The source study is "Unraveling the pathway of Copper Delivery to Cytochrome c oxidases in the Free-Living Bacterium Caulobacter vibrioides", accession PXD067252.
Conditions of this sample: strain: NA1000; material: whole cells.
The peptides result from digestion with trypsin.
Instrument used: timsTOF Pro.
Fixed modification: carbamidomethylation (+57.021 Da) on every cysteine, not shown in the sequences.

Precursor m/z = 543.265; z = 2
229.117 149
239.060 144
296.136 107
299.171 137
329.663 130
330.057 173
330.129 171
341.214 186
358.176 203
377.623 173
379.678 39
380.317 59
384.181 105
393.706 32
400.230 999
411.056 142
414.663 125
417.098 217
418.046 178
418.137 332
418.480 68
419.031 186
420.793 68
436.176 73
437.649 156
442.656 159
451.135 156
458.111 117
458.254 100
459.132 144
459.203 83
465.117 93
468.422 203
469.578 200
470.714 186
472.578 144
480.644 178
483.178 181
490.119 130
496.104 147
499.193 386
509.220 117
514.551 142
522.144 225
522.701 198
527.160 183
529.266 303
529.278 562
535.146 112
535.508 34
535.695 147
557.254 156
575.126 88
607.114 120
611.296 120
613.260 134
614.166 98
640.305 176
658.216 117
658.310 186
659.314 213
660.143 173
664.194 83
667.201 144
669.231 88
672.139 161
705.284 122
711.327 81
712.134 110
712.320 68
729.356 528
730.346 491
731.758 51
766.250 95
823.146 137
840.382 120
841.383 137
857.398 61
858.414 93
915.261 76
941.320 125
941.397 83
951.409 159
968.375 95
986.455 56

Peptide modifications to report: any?
No modifications to list.

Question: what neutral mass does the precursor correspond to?
1084.515 Da, i.e. (m/z − 1.00728) × 2.

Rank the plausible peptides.
VEQAEEPQR
ID confidence: 0.99

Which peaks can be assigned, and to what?
229.117 (b2), 329.663 (y5++), 330.129 (int. AEE), 400.230 (y3), 529.278 (y4), 557.254 (b5), 640.305 (y5-H2O), 658.310 (y5), 712.320 (y6-NH3), 729.356 (y6), 840.382 (y7-NH3), 857.398 (y7), 986.455 (y8)

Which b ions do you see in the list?
b2 and b5.